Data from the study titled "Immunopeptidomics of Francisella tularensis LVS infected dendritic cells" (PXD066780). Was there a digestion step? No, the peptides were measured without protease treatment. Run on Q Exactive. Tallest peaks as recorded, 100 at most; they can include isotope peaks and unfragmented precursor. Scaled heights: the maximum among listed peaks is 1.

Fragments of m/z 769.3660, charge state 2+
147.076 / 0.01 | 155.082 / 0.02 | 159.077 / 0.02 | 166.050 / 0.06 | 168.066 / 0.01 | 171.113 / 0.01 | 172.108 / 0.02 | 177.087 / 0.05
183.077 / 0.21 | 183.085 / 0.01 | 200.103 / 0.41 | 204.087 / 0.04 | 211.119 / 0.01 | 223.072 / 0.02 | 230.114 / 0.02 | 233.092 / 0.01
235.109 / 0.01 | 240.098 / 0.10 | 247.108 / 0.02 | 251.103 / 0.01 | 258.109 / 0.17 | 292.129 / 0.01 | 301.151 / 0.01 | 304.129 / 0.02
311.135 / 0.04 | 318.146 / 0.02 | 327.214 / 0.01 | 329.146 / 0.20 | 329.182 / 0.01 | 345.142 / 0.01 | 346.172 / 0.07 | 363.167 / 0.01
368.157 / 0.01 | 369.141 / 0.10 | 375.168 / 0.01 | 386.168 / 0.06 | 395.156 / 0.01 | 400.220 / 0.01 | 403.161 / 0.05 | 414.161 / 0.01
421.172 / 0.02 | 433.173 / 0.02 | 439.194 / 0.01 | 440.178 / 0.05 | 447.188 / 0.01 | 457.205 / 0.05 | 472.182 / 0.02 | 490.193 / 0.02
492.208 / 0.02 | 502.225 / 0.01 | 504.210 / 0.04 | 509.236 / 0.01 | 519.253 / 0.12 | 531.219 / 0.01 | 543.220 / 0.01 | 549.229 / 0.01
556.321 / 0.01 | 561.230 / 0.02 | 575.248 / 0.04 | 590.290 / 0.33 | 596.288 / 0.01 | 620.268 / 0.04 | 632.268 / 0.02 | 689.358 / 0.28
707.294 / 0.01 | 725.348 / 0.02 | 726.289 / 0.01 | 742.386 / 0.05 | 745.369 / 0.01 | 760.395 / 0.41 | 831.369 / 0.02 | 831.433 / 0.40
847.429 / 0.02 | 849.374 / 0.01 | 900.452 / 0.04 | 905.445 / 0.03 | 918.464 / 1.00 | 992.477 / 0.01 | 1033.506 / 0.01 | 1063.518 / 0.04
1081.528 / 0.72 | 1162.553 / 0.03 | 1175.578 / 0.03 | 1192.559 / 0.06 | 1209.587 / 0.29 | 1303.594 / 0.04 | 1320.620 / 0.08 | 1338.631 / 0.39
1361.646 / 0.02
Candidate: AQEQYSAAVARGESA (secure, 99%)
Theoretical neutral mass: 1536.7168 Da | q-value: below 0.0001 | Protein's organism: Bos taurus | Observed mass: 1536.717 Da | Order taken from the database: A1-Q2, G12-E13, S14-A15
Labelled peaks:
y2-18: 159.077
internal-AV: 171.113
a2: 172.108
y2: 177.087
b2-17: 183.077
b2: 200.103
internal-SAA: 230.114
internal-YS-18: 233.092
internal-QE-18: 240.098
internal-YS: 251.103
internal-QE: 258.109
internal-QY: 292.129
a3: 301.151
b3-18: 311.135
internal-VAR: 327.214
b3: 329.146
internal-SAAV: 329.182
y4-18: 345.142
internal-QEQ-18: 368.157
internal-QEQ: 386.168
internal-EQY-18: 403.161
internal-EQY: 421.172
b4-18: 439.194
b4-17: 440.178
b4: 457.205
y5-17: 502.225
y5: 519.253
internal-QEQY: 549.229
y6: 590.290
y12-18^2: 596.288
b5: 620.268
y7: 689.358
b6: 707.294
y8-18: 742.386
y8: 760.395
b8-18: 831.369
y9: 831.433
b8: 849.374
y10-18: 900.452
y10: 918.464
y11-18: 1063.518
y11: 1081.528
b11: 1175.578
y12-17: 1192.559
y12: 1209.587
y13-18: 1320.620
y13: 1338.631
b13: 1361.646